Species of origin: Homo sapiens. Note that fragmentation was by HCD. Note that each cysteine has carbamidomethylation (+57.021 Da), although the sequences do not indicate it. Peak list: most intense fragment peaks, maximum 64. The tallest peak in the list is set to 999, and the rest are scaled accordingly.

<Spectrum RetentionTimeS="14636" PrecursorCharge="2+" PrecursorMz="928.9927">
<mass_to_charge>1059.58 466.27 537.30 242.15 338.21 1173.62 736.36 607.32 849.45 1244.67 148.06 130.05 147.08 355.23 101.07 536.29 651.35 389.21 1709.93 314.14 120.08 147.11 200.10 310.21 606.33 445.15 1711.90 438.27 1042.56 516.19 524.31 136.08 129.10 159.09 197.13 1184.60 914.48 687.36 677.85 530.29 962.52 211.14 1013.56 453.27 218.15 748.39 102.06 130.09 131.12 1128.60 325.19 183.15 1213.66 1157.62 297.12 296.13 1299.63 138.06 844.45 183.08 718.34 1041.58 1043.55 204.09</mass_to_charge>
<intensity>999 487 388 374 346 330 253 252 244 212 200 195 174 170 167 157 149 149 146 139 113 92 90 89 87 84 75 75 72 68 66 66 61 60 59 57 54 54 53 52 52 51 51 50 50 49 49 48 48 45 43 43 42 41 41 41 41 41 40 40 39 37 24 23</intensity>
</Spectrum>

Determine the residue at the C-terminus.
K, that is, lysine.

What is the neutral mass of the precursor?
It comes to 1855.971 Da, via (m/z − 1.00728) × 2.

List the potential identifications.
DRIVEANPLLEAFGNAK (90%)

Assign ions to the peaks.
m/z 147.11: y1
m/z 218.15: y2
m/z 389.21: y4
m/z 536.29: y5
m/z 607.32: y6
m/z 736.36: y7
m/z 849.45: y8
m/z 1059.58: y10
m/z 530.29: y10(2+)
m/z 1173.62: y11
m/z 1244.67: y12
m/z 687.36: y13(2+)
m/z 129.10: y1-H2O
m/z 130.09: y1-NH3
m/z 1041.58: y10-H2O
m/z 1042.56: y10-NH3
m/z 183.15: PL-CO internal
m/z 211.14: PL internal
m/z 325.19: NPL internal
m/z 438.27: NPLL internal
m/z 453.27: PLLE internal
m/z 524.31: PLLEA internal
m/z 102.06: imm(E)
m/z 120.08: imm(F)

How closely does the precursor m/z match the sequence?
-4.5 ppm, based on a calculated m/z of 928.9969.